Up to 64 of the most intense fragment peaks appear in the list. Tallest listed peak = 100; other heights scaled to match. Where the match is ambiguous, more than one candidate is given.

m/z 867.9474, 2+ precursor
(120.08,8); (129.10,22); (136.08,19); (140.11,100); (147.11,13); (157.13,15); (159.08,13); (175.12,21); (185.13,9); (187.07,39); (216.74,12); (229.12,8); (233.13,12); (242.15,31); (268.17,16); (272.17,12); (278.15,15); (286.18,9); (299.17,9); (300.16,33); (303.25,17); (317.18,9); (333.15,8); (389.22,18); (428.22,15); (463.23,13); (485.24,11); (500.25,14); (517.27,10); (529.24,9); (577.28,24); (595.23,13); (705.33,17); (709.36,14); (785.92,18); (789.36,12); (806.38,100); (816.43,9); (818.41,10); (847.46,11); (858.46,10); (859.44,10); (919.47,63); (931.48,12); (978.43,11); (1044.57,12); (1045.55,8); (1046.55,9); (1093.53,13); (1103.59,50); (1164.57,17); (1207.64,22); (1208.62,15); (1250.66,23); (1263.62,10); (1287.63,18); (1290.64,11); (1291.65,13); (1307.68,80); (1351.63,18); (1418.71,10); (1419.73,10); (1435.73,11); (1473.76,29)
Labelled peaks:
147.11: y1 +K
278.15: y2 +M
463.23: y4 +NA
577.28: y5 +N
705.33: y6 +Q
806.38: y7 +T
919.47: y8 +I
1103.59: y9 +K[+56.0262]
1250.66: y10 +F
1307.68: y11 +G
1435.73: y12 +Q
187.07: b2 +DA
300.16: b3 +L
428.22: b4 +Q
485.24: b5 +G
816.43: b7 +FK[+56.0262]
129.10: y1-H2O
789.36: y7-NH3
1290.64: y11-NH3
1418.71: y12-NH3
709.36: y12-H2O(2+)
159.08: a2
859.44: precursor-NH3(2+)
157.13: internal AL-CO
185.13: internal AL
242.15: internal LQ
299.17: internal LQG
333.15: internal QGF
389.22: internal GFK[+56.0262]
120.08: immonium F
1291.65: y11-NH3 isotope
Call: DALQGFK[+56.0262]ITQNNAMK (confidence 0.90)
Modifications: propionylation on K7
Chemical formula: C75H123N21O24S
Theoretical neutral mass: 1733.8771 Da
Precursor mass error: +1.8 ppm
Cleavages seen: 12 of 14
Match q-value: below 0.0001
Protein match: U1 small nuclear ribonucleoprotein A (SNRPA, P09012)
Protein positions: 262-276
Measured neutral mass: 1733.880 Da
Order not fixed by the main ion series: D1-A2, N12-A13

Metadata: Derived from Homo sapiens. The sample: strain: U2OS; material: cells (histone gel bands from total extract). The peptides come from proteins digested with trypsin. Fragmentation was carried out by HCD, with Q Exactive HF as the instrument.